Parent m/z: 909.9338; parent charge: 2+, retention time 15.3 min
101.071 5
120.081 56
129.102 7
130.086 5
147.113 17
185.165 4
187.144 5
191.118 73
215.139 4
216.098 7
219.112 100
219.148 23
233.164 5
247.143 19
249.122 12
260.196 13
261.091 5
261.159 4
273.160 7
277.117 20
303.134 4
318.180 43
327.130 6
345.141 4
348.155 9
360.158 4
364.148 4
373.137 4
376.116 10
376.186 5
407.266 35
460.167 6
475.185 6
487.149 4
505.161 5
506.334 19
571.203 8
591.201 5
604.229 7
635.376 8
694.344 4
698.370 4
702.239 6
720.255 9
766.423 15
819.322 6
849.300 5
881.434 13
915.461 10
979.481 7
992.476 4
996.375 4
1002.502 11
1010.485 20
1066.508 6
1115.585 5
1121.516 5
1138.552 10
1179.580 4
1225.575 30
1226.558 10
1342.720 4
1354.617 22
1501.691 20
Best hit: AFVFESQEDMEVFLK
Certainty: high, 99%
Formula: C84H123N17O26S; Precursor error: -0.8 ppm; Share of listed intensity explained: 81%; Bond coverage: 13 of 14; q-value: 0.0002; Observed mass: 1817.853 Da; Order not fixed by the main ion series: A1-F2
Peak labels:
m/z 101.071: imm(Q)
m/z 120.081: imm(F)
m/z 129.102: y1-H2O
m/z 130.086: y1-NH3
m/z 147.113: y1
m/z 191.118: a2
m/z 216.098: internal SQ
m/z 219.112: b2
m/z 219.148: internal FV-CO
m/z 233.164: internal FL-CO
m/z 247.143: internal FV
m/z 249.122: internal FE-CO
m/z 260.196: y2
m/z 261.091: internal ME
m/z 261.159: internal FL
m/z 277.117: internal FE
m/z 318.180: b3
m/z 327.130: internal ESQ-H2O
m/z 345.141: internal ESQ
m/z 360.158: internal MEV
m/z 364.148: internal FES
m/z 373.137: internal QED
m/z 376.116: internal EDM
m/z 376.186: internal VFE
m/z 407.266: y3
m/z 460.167: internal SQED
m/z 475.185: internal DMEV
m/z 505.161: internal EDME
m/z 506.334: y4
m/z 635.376: y5
m/z 766.423: y6
m/z 881.434: y7
m/z 992.476: y8-H2O
m/z 1010.485: y8
m/z 1121.516: y9-NH3
m/z 1138.552: y9
m/z 1225.575: y10
m/z 1354.617: y11
m/z 1501.691: y12

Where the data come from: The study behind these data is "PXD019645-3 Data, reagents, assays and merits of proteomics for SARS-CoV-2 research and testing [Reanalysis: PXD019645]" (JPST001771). Conditions of this sample: material: cells. Proteolytic enzyme: trypsin. Data were collected on Orbitrap Fusion Lumos.